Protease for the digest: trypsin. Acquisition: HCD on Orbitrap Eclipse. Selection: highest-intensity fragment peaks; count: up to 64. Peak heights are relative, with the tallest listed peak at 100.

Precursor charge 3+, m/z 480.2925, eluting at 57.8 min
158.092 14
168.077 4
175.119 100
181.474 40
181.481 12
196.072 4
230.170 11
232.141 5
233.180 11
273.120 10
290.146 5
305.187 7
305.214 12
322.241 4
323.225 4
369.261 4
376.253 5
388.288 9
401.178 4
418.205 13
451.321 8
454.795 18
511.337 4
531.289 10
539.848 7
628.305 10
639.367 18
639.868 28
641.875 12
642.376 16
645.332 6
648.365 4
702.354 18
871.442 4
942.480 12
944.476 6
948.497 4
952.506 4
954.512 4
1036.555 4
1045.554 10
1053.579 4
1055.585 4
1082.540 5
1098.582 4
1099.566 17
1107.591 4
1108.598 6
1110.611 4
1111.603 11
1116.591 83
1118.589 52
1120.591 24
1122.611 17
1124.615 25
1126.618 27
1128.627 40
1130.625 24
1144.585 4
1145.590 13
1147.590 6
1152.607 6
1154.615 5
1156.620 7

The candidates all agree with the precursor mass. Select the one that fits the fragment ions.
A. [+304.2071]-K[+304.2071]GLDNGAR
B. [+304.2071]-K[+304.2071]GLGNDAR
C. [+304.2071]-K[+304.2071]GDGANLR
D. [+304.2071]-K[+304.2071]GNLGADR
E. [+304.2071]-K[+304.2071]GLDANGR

It is D, [+304.2071]-K[+304.2071]GNLGADR.

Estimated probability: 0.99
Fragment annotation:
y1-NH3+ 158.09
y1+ 175.12
y2-NH3+ 273.12
y2+ 290.15
tag ion 305.21
b1++ 369.26
y4-NH3+ 401.18
y4+ 418.21
b3++ 454.80
b4++ 511.34
y5+ 531.29
b5++ 539.85
y6-NH3+ 628.31
y6+ 645.33
y7+ 702.35